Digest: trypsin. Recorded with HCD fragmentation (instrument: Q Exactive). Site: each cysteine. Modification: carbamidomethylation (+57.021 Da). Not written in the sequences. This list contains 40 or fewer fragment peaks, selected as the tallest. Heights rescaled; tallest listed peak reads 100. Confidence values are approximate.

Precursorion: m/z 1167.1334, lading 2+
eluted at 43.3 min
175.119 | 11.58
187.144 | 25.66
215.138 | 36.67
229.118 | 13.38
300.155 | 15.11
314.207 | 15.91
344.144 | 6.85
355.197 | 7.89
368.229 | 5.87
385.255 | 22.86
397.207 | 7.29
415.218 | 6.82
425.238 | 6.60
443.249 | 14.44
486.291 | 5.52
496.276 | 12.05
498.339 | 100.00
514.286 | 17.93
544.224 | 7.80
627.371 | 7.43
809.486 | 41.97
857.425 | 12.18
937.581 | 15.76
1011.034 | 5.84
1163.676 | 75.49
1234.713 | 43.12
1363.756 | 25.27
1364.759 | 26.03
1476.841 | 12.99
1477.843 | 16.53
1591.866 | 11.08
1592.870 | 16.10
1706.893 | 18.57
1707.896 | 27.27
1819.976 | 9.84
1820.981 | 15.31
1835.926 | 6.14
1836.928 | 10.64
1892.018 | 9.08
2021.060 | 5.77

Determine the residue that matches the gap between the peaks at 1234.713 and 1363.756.
A gap of 129.043 fits glutamate (E), residue mass 129.043.

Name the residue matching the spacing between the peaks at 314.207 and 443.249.
The match is glutamate (E): gap 129.042, residue mass 129.043.

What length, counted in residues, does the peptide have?
21 amino acid residues.

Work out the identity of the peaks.
175.119 y1, 187.144 a2, 215.138 b2, 229.118 internal VE, 300.155 internal VEA, 314.207 b3, 344.144 internal LDD, 355.197 internal PEK, 368.229 y3-NH3, 385.255 y3, 425.238 b4-H2O, 443.249 b4, 486.291 a5, 496.276 b5-H2O, 498.339 y4, 514.286 b5, 627.371 b6, 809.486 y7, 857.425 b8, 937.581 y8, 1163.676 y10, 1234.713 y11, 1363.756 y12, 1364.759 y12 13C, 1476.841 y13, 1477.843 y13 13C, 1591.866 y14, 1592.870 y14 13C, 1706.893 y15, 1707.896 y15 13C, 1819.976 y16, 1820.981 y16 13C, 1835.926 b17, 1836.928 b17 13C

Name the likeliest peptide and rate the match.
TLVEALDDLEAPEKPVDLPLR
Estimated confidence: 99%
Other possibilities: -

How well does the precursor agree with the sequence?
The calculated m/z comes out at 1167.1336, for an error of -0.1 ppm.